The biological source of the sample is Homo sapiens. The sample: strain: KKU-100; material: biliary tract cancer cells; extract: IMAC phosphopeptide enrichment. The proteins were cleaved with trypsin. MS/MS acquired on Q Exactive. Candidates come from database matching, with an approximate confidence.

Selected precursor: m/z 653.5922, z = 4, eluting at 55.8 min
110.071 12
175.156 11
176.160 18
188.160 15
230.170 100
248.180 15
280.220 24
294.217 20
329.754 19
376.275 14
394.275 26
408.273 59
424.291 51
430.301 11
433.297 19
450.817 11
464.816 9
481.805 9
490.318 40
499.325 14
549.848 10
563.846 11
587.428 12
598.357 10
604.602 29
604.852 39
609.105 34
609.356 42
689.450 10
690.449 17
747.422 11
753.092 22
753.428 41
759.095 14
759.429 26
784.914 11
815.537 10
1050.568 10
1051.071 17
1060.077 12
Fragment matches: y1 +K[TMT6plex] (376.275), y2 +G (433.297), y3 +G (490.318), y4^2 +K[TMT6plex] (424.291), y5^2 +D (481.805), b1 +[TMT6plex]-K[TMT6plex] (587.428), b1^2 (294.217), b3 +VE (815.537), b3^2 (408.273), b4^2 +L (464.816), b5-H3PO4^2 (499.325), b6-H3PO4^2 (563.846), cleaved tag (230.170)
Peptide: [TMT6plex]-K[TMT6plex]VELS[Phospho]ES[Phospho]EEDK[TMT6plex]GGK[TMT6plex] (0.99)
Molecular formula: C95[13C]16H189N21[15N]4O41P2 | Precursor mass error: +1.2 ppm | Bonds covered: 8 of 13 | Taxon: Homo sapiens